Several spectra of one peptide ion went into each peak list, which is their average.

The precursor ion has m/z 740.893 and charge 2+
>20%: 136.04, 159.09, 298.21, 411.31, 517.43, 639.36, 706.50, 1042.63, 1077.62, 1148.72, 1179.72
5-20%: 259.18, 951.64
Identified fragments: immonium W = 159.09; a4 = 411.31; y4 = 517.43; b7 = 706.50; y9 = 1042.63; b10 = 1077.62; b11 = 1148.72; y10 = 1179.72
Peptide call: STLHGPIEEIAWK [confident]
Calculated mass: 1479.7722 Da
Cleavages seen: 6 of 12

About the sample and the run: Species sampled: Zea mays. Fragmentation was carried out by HCD. Low-resolution MS/MS; allow 0.5 m/z on fragment masses.